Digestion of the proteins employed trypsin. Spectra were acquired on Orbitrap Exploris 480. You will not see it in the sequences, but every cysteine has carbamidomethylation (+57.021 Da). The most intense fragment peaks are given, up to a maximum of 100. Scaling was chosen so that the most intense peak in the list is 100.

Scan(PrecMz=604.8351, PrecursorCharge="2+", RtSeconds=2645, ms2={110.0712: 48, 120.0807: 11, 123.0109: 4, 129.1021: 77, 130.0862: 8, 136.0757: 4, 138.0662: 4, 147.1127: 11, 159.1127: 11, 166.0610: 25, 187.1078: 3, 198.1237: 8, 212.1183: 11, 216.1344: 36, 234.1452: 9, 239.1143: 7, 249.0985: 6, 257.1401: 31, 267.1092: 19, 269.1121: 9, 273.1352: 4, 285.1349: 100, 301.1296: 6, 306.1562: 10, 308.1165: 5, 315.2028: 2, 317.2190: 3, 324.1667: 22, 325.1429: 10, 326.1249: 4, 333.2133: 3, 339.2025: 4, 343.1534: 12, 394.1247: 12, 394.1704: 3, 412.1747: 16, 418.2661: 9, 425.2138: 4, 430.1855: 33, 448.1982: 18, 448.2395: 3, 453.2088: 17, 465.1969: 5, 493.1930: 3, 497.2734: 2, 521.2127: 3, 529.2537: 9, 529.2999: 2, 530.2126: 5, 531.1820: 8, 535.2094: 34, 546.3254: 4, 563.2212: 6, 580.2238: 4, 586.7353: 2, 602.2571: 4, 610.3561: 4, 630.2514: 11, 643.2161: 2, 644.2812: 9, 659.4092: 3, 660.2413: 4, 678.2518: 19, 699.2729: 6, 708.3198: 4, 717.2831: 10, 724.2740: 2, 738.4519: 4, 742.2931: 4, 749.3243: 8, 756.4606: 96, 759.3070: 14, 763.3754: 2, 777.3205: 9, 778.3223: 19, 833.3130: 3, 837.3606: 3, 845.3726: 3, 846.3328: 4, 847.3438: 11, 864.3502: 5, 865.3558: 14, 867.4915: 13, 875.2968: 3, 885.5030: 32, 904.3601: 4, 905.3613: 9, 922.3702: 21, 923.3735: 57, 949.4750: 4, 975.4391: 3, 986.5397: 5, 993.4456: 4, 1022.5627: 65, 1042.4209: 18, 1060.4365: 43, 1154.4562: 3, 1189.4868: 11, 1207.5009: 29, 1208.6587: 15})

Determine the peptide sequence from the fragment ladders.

Precursor (2+) at m/z 604.8351: neutral mass 1207.656 Da.

y-ion series, C-terminus onward, starting at 19.018 (water plus a proton):
y1 147.1127: +128.0949 = K
y3 317.2190: +170.1063 = a gap, perhaps A + V, or G + L/I
y4 418.2661: +101.0471 = T
y5 546.3254: +128.0593 = Q
y6 659.4092: +113.0838 = L/I
y7 756.4606: +97.0514 = P
y8 885.5030: +129.0424 = E
y9 1022.5627: +137.0597 = H
Going from the last y ion to the whole peptide (MH+): 186.10 = a gap, perhaps S + V

b ladder from the N-terminus, baseline proton = 1.007:
b2 187.1078: +186.1005 = a gap, perhaps S + V
b3 324.1667: +137.0589 = H
b4 453.2088: +129.0421 = E
b ion 949.4750: +496.2662 = a gap of unknown composition
From the end of the b ladder to the whole peptide (MH+, less water): 241.18 = a gap, perhaps K + L/I

From b 949.4750, y 317.2190 and the neutral mass: 57.02 = G
From b 949.4750, y 147.1127 and the neutral mass: 113.08 = L/I

From these steps alone: [gap 186.1005]HEPLQTGLK. I and L are not distinguished.

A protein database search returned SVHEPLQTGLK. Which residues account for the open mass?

SV weighs 186.100, for the gap of 186.1005.
The whole peptide comes to 1207.656 Da, against 1207.656 measured.

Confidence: high
Peak annotations:
  110.0712 imm. H
  129.1021 y1-H2O
  130.0862 y1-NH3
  147.1127 y1
  159.1127 a2
  187.1078 b2
  306.1562 b3-H2O
  317.2190 y3
  324.1667 b3
  339.2025 int. PLQ
  418.2661 y4
  425.2138 a4
  453.2088 b4
  497.2734 int. PLQTG
  529.2999 y5-NH3
  546.3254 y5
  610.3561 int. PLQTGL
  659.4092 y6
  738.4519 y7-H2O
  756.4606 y7
  867.4915 y8-H2O
  885.5030 y8
  949.4750 b9
  1022.5627 y9
  1208.6587 p